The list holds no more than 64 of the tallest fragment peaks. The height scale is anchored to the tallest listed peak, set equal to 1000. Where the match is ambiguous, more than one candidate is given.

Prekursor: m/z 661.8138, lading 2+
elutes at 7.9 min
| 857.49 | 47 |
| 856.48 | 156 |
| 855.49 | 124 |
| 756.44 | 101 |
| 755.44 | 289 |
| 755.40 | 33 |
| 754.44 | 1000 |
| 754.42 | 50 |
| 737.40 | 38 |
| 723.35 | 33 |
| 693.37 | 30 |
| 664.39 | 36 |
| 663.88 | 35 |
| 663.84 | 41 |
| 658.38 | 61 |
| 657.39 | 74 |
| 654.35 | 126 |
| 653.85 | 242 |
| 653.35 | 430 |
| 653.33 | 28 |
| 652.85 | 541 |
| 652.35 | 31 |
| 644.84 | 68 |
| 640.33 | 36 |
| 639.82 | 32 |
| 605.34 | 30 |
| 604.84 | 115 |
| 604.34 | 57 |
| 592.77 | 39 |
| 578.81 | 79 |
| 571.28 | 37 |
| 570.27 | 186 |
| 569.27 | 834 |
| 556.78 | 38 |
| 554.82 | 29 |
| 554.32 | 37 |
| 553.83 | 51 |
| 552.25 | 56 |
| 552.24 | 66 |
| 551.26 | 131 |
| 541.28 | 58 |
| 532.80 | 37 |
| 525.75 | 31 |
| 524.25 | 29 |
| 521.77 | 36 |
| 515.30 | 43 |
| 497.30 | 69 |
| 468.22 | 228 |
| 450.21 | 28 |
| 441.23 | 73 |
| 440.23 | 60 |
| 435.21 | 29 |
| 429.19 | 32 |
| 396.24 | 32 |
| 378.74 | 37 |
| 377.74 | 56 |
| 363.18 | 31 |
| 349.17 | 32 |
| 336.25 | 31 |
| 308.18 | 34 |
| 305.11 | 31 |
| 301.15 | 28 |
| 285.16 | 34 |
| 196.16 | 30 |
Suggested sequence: DTNHTPPTFHR - 99%
Formula: C57H83N19O18
Error: -2.5 ppm
Cleavages seen: 3 of 10
Source protein: V-type proton ATPase subunit a, vacuolar isoform (VPH1, P32563)
Protein positions: 372-382
Protein's organism: Saccharomyces cerevisiae
Order not shown by the fragments: D1-H4, P7-R11
Peak identities: y5 = 657.39, y6 = 754.44, y7 = 855.49, b4 = 468.22, b5 = 569.27, y3-H2O = 441.23, y5-NH3 = 640.33, y6-NH3 = 737.40, b4-H2O = 450.21, b5-H2O = 551.26, a4 = 440.23, a5 = 541.28, precursor-H2O^2 = 652.85, b5 13C = 570.27, y6 13C = 755.40

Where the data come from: Origin (species): Saccharomyces cerevisiae. The digesting enzyme was trypsin. Low-resolution MS/MS; allow 0.5 m/z on fragment masses.